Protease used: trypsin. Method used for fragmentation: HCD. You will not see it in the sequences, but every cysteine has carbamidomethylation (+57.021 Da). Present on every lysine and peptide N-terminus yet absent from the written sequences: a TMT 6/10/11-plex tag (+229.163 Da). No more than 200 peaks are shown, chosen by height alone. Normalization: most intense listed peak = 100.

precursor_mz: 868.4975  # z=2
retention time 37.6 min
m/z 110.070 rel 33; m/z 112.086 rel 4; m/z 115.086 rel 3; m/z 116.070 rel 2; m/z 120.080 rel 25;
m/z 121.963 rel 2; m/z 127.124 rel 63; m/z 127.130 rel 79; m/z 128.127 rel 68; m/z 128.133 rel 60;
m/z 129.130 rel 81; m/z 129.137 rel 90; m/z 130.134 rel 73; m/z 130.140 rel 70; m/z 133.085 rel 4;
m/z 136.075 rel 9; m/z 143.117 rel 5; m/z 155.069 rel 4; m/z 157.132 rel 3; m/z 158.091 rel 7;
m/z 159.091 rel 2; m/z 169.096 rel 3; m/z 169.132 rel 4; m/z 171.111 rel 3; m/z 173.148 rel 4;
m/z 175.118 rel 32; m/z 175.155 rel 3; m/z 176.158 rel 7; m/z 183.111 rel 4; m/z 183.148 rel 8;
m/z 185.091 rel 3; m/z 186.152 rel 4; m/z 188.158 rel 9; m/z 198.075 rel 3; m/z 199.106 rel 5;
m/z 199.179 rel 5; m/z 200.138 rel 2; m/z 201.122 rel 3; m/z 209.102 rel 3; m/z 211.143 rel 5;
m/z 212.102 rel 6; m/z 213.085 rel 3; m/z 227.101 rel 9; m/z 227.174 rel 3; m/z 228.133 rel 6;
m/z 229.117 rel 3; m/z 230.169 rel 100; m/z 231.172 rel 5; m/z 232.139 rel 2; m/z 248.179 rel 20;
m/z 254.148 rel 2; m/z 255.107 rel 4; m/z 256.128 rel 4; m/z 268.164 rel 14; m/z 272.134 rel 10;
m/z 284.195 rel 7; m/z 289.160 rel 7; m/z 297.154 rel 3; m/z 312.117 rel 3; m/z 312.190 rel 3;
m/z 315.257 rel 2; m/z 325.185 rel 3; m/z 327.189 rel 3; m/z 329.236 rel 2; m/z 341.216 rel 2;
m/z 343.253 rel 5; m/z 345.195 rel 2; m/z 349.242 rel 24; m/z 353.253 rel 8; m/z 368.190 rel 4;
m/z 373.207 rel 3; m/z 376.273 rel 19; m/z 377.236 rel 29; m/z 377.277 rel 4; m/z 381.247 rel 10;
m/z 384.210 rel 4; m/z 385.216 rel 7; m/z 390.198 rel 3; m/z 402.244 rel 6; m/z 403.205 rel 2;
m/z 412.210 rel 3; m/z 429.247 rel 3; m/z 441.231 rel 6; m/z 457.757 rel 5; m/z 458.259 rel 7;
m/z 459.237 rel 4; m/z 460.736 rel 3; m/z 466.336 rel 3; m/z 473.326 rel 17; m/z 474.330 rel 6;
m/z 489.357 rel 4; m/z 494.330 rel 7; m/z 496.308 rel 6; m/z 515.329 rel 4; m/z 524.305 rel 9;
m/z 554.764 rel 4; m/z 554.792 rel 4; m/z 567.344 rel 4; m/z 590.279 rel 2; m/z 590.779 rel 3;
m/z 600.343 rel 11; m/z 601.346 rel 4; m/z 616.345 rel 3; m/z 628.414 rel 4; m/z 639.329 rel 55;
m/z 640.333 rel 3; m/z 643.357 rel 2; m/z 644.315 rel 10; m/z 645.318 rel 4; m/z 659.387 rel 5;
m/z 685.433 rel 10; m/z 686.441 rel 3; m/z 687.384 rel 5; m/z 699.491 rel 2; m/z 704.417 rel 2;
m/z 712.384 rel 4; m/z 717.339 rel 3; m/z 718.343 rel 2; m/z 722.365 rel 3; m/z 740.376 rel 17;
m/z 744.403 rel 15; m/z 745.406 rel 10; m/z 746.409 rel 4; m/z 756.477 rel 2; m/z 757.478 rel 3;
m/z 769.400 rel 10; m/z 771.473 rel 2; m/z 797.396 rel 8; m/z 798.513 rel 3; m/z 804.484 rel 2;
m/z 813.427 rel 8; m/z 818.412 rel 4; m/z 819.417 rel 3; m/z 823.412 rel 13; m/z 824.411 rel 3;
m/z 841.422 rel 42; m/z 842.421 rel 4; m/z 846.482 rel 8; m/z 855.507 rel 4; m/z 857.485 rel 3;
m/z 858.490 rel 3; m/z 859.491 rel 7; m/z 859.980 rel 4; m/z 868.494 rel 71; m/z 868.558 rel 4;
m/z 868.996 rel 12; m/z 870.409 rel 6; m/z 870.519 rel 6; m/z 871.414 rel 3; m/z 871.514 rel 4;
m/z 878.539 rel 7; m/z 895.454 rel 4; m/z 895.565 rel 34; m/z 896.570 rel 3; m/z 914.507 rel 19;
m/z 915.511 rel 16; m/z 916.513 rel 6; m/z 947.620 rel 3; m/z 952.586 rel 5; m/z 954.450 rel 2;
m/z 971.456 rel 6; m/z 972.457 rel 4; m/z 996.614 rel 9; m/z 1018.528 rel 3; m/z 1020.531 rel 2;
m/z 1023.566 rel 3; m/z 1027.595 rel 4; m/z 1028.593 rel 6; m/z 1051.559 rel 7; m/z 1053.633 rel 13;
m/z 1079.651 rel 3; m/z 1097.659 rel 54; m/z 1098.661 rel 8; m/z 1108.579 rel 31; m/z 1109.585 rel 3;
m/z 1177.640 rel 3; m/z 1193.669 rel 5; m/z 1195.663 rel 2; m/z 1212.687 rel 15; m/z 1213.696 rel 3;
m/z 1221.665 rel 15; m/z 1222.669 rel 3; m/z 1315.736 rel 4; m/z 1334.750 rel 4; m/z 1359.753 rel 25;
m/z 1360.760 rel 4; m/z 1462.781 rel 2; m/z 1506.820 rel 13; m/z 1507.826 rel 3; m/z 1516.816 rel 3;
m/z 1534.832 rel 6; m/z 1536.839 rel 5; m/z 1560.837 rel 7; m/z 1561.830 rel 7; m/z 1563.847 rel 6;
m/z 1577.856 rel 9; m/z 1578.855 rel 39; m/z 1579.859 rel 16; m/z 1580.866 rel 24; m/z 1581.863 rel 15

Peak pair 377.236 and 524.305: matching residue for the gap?
The observed gap, 147.069, agrees with the residue mass of phenylalanine (F), 147.068.

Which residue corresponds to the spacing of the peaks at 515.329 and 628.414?
The spacing of 113.085 matches leucine or isoleucine (L/I), whose residue mass is 113.084.

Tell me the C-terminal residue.
Arginine (R)

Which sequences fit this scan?
1. FFDTTPLGLILNR (99%)

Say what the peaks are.
R-NH3 immonium 112.086, F immonium 120.080, tag reporter 127.124, tag reporter 127.130, tag reporter 128.127, tag reporter 128.133, tag reporter 129.130, tag reporter 129.137, tag reporter 130.134, tag reporter 130.140, int LG-CO 143.117, y1-NH3 158.091, int LG 171.111, y1 175.118, int PL-CO 183.148, int TP 199.106, int LI-CO 199.179, int LN-CO 200.138, int PL 211.143, int LI 227.174, int LN 228.133, intact tag 230.169, intact tag 13C 231.172, int PLG 268.164, y2-NH3 272.134, int LGL 284.195, y2 289.160, int TPL 312.190, int ILN 341.216, a1 349.242, b1 377.236, int PLGL 381.247, y3-NH3 385.216, y3 402.244, int PLGLI 494.330, a2 496.308, y4 515.329, b2 524.305, y5 628.414, b3 639.329, b3 13C 640.333, y6 685.433, y6 13C 686.441, a4 712.384, b4-H2O 722.365, b4 740.376, y7 798.513, a5 813.427, b5-H2O 823.412, b5-H2O 13C 824.411, b5 841.422, b5 13C 842.421, parent-H2O++ 859.491, parent-NH3++ 859.980, parent++ 868.494, parent++ 13C 868.996, y8-NH3 878.539, y8 895.565, y8 13C 896.570, y9 996.614, a7 1023.566, b7 1051.559, y10-H2O 1079.651, y10 1097.659, y10 13C 1098.661, b8 1108.579, b8 13C 1109.585, a9 1193.669, y11-NH3 1195.663, y11 1212.687, y11 13C 1213.696, b9 1221.665, b9 13C 1222.669, b10 1334.750, y12 1359.753, y12 13C 1360.760